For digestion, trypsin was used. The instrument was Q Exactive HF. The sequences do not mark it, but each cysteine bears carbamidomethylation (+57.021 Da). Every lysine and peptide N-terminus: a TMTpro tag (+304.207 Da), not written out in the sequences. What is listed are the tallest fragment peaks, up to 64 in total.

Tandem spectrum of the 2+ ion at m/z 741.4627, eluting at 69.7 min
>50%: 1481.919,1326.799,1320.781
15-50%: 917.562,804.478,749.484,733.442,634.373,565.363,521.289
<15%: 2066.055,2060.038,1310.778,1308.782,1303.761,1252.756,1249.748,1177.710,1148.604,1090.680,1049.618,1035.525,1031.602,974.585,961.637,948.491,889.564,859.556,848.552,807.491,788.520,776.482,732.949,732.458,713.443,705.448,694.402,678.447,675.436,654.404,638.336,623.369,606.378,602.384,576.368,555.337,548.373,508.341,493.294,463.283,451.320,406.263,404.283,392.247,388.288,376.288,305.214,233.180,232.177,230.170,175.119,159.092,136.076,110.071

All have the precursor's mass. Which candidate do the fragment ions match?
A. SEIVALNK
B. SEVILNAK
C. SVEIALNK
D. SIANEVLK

SEIVALNK, candidate A. Count of matched b and y ions: 14 for A, 8 for B, 10 for C and 5 for D.

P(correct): 0.99
Explained peaks:
mz,ion
451.320,y1
565.363,y2
678.447,y3
749.484,y4
848.552,y5
961.637,y6
1090.680,y7
392.247,b1
521.289,b2
634.373,b3
733.442,b4
804.478,b5
917.562,b6
1031.602,b7
493.294,a2
606.378,a3
705.448,a4
776.482,a5
889.564,a6
732.458,parent-H2O++
732.949,parent-NH3++
1481.919,parent
305.214,tag ion